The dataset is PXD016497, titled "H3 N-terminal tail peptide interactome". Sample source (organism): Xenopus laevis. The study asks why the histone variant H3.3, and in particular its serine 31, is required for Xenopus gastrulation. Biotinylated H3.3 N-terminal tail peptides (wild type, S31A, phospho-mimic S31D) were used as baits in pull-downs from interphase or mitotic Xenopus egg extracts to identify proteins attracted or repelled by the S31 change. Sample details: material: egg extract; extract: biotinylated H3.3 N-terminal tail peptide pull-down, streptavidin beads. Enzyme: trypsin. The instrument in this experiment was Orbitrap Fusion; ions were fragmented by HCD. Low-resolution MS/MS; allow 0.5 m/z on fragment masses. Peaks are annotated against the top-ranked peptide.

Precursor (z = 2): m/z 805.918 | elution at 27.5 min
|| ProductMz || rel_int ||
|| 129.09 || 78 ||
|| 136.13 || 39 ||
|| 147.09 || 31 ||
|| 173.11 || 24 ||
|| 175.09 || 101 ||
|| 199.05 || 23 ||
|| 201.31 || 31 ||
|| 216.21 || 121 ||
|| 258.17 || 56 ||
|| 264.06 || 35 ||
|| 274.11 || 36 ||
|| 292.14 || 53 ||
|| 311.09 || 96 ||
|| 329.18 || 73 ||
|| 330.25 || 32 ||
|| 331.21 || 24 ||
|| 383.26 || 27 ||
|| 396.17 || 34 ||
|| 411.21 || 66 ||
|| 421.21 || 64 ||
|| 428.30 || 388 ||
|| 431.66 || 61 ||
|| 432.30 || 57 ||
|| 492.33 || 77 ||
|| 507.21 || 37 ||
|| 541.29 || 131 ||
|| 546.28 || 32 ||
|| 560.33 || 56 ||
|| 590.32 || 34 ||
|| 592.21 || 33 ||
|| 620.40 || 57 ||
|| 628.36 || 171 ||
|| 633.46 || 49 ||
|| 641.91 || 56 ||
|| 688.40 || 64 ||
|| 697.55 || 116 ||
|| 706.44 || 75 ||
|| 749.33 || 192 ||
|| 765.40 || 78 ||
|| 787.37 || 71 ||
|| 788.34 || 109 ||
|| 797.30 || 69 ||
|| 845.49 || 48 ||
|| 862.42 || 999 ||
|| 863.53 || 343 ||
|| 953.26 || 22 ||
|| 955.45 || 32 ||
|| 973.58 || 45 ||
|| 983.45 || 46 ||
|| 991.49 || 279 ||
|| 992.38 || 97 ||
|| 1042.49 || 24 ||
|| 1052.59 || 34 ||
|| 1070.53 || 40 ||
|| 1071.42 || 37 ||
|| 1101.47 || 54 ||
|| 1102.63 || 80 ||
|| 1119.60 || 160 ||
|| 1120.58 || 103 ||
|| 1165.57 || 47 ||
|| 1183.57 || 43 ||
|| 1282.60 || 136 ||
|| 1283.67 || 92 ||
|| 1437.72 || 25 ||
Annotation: y1 175.09, y2 274.11, y3 331.21, y4 428.30, y5 541.29, y6 628.36, y7 765.40, y7++ 383.26, y8 862.42, y9 991.49, y10 1119.60, y10++ 560.33, y11 1282.60, y11++ 641.91, b3 329.18, b5 620.40, b6 749.33, b8 983.45, b9 1070.53, b10 1183.57, y4-NH3 411.21, y8-NH3 845.49, y9-H2O 973.58, y10-H2O 1101.47, y10-NH3 1102.63, b3-H2O 311.09, b9-H2O 1052.59, b10-H2O 1165.57, a2 173.11, a8 955.45, a9 1042.49, imm. Y 136.13, y8 iso1 863.53, y9 iso1 992.38, y10 iso1 1120.58, y11 iso1 1283.67
Interpretation: LSQYQEPHSLPGVR
Posterior probability: 0.99
Lower-ranked matches: none in contention
Modifications: none; Elemental formula: C71H111N21O22; Calculated mass: 1609.8213 Da; Intensity explained: 74%; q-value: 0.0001; Source protein: Propionyl-CoA carboxylase alpha chain, mitochondrial (pcca.L, A0A1L8HH71); Organism: Xenopus laevis; Measured neutral mass: 1609.821 Da; Stretches of unproven order: L1-Q3